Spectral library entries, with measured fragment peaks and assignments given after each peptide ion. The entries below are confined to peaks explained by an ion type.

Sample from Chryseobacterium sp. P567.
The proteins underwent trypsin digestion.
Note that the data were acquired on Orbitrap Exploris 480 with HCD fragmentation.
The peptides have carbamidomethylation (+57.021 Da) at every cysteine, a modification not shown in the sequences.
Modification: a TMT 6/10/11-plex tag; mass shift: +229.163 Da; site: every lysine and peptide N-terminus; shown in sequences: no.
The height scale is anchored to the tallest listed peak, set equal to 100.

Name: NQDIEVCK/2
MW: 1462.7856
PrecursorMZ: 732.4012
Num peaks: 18
230.170 100 cleaved tag
344.213 20 b1+
376.276 53 y1+
444.276 7 a2+
472.270 13 b2+
536.305 30 y2+
587.298 64 b3+
635.375 21 y3+
700.387 14 b4+
723.390 29 parent-H2O++
723.888 41 parent-NH3++
764.417 22 y4+
829.425 41 b5+
877.500 36 y5+
928.492 19 b6+
992.527 15 y6+
1088.532 15 b7+
1120.585 9 y7+
Assignment confidence: 0.99

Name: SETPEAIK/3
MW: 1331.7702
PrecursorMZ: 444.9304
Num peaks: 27
157.133 10 AI-CO internal
185.129 1 AI internal
199.108 10 TP internal
227.102 18 PE internal
230.170 17 cleaved tag
245.183 3 y2++
289.207 2 a1+
298.139 5 PEA internal
317.202 6 b1+
359.250 2 y1-NH3+
376.276 100 y1+
384.744 3 y5-H2O++
393.749 2 y5++
418.250 8 a2+
489.359 42 y2+
519.297 16 a3+
529.281 22 b3-H2O+
547.292 86 b3+
560.396 42 y3+
671.428 13 y4-H2O+
689.439 14 y4+
745.391 10 a5+
773.387 37 b5+
786.488 2 y5+
816.426 5 a6+
826.414 1 b6-H2O+
844.422 12 b6+
Assignment confidence: 0.98

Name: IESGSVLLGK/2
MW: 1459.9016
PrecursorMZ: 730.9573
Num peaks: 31
230.170 100 cleaved tag
315.259 31 a1+
343.254 41 b1+
376.276 22 y1+
433.297 57 y2+
444.302 10 a2+
472.297 41 b2+
531.336 4 a3+
546.381 42 y3+
559.329 14 b3+
588.354 2 a4+
616.349 11 b4+
659.465 37 y4+
675.387 7 a5+
685.371 4 b5-H2O+
703.382 34 b5+
721.952 21 parent-H2O++
758.532 13 y5+
774.455 13 a6+
784.439 8 b6-H2O+
802.450 43 b6+
845.564 9 y6+
887.540 4 a7+
902.585 15 y7+
915.533 55 b7+
989.618 33 y8+
1000.625 3 a8+
1028.618 35 b8+
1085.639 10 b9+
1100.649 7 y9-H2O+
1118.661 43 y9+
Assignment confidence: 0.99

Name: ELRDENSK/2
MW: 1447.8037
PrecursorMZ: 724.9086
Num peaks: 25
230.170 27 cleaved tag
331.218 2 a1+
359.213 7 b1+
376.275 6 y1+
463.307 4 y2+
472.297 3 b2+
489.262 2 y6++
545.806 46 y7++
560.325 2 y3-NH3+
577.350 8 y3+
628.397 7 b3+
688.382 3 y4-H2O+
706.392 13 y4+
715.903 16 parent-H2O++
716.395 100 parent-NH3++
743.424 10 b4+
803.412 2 y5-H2O+
804.395 2 y5-NH3+
821.419 10 y5+
844.469 2 a5+
855.437 2 b5-NH3+
872.466 6 b5+
960.493 2 y6-NH3+
986.506 2 b6+
1090.600 4 y7+
Assignment confidence: 0.99

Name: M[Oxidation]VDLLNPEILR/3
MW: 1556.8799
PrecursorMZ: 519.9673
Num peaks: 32
158.092 7 y1-NH3+
175.119 34 y1+
199.108 11 PE-CO internal
212.103 5 NP internal
227.102 23 PE internal
228.133 5 LN internal
230.170 17 cleaved tag
271.176 9 y2-NH3+
288.203 11 y2+
314.195 27 y5++
340.186 11 PEI internal
341.146 4 NPE internal
377.205 13 b1+
401.287 24 y3+
412.275 4 b2-CH4SO+
454.227 4 LNPE internal
476.274 13 b2+
512.317 10 y4-H2O+
527.302 67 b3-CH4SO+
530.329 25 y4+
591.300 100 b3+
610.357 8 y5-NH3+
627.382 95 y5+
640.386 31 b4-CH4SO+
676.388 8 a4+
704.384 68 b4+
724.399 9 y6-NH3+
741.424 37 y6+
753.471 12 b5-CH4SO+
817.465 14 b5+
854.506 5 y7+
867.513 6 b6-CH4SO+
Assignment confidence: 0.99

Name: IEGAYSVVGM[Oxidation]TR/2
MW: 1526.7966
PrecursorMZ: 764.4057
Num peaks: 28
175.119 4 y1+
230.170 11 cleaved tag
259.140 3 y2-NH3+
276.166 2 y2+
315.259 5 a1+
343.254 5 b1+
444.301 1 a2+
472.296 4 b2+
529.317 2 b3+
572.362 1 a4+
600.355 3 b4+
701.392 2 y7-CH4SO+
732.406 100 parent-CH4SO++
755.397 1 parent-H2O++
832.439 2 b6-H2O+
850.449 4 b6+
864.455 1 y8-CH4SO+
921.524 2 a7+
931.507 2 b7-H2O+
949.518 4 b7+
992.514 5 y10-CH4SO+
1020.593 2 a8+
1048.587 3 b8+
1056.510 1 y10+
1105.606 2 b9+
1121.557 7 y11-CH4SO+
1185.557 2 y11+
1234.643 2 b10-H2O+
Assignment confidence: 0.99